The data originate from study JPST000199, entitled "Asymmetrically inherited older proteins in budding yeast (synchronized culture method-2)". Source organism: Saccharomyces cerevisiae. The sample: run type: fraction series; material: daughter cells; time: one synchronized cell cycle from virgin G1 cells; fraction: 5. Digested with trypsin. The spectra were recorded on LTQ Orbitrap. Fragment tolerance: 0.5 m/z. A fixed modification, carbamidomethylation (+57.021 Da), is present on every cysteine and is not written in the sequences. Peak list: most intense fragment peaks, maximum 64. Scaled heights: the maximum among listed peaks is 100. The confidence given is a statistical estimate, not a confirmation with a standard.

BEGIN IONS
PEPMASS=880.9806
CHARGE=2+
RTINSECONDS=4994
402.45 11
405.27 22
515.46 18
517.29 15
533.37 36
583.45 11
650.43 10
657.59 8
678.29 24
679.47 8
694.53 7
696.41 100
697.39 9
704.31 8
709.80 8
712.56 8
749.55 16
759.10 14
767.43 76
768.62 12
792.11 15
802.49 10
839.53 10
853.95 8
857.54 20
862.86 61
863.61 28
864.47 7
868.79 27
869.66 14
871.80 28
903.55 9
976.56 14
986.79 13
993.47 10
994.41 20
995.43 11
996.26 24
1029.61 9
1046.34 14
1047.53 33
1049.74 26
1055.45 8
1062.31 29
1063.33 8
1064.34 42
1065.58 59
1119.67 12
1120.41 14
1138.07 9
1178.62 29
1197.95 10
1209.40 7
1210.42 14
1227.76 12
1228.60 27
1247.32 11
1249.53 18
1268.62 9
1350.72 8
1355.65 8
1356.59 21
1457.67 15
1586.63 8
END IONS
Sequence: EITKPKNFVEGITER
Probability correct: 90%
PTMs: none | Calculated monoisotopic mass: 1759.9468 Da | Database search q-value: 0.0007 | Residues the ladder does not order: E1-K6, N7-F8, E10-I12
Identified fragments:
| m/z | ion |
|---|---|
| 405.27 | y3 +TER |
| 704.31 | y6 +EGI |
| 402.45 | y7++ +V |
| 1064.34 | y9 +NF |
| 1356.59 | b12 |
| 1457.67 | b13 +T |
| 1586.63 | b14 +E |
| 1046.34 | y9-H2O |
| 871.80 | p-H2O++ |